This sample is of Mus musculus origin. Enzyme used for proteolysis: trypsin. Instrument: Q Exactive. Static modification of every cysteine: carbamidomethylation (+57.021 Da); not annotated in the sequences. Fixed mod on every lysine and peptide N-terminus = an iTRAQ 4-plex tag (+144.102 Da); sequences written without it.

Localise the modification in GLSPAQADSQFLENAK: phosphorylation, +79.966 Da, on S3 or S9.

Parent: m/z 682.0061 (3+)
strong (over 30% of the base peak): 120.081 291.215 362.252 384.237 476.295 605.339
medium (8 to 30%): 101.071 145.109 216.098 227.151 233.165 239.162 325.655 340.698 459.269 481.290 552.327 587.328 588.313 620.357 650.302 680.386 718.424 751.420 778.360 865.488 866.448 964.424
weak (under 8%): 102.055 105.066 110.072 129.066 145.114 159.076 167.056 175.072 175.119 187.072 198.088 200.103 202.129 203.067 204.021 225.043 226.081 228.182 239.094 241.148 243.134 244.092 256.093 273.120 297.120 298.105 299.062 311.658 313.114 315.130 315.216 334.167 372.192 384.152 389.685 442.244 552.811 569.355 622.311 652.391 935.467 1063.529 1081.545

The observation of b5 at 650.302, b6 at 778.360 and b8 at 964.424 is consistent with S3 and inconsistent with S9. Position of the modification: S3. Written out: GLS(ph)PAQADSQFLENAK.

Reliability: 0.99
Assignments: y1 at 291.215, y2 at 362.252, y3 at 476.295, y4 at 605.339, y5 at 718.424, y6 at 865.488, b1 at 202.129, b2 at 315.216, b5 at 650.302, b6 at 778.360, b8 at 964.424, y3-NH3 at 459.269, y4-H2O at 587.328, y4-NH3 at 588.313, b3-H3PO4 at 384.237, b4-H3PO4 at 481.290, b5-H3PO4 at 552.327, b6-H3PO4 at 680.386, b7-H3PO4 at 751.420, b8-H3PO4 at 866.448, b10-H3PO4 at 1081.545, a5 at 622.311, AD-CO internal at 159.076, DS-CO internal at 175.072, AD internal at 187.072, SQ-H2O internal at 198.088, AQ internal at 200.103, DS internal at 203.067, SQ internal at 216.098, EN-H2O internal at 226.081, LE internal at 243.134, EN internal at 244.092, QAD internal at 315.130, immonium Q at 101.071, immonium E at 102.055, immonium F at 120.081, intact tag at 145.109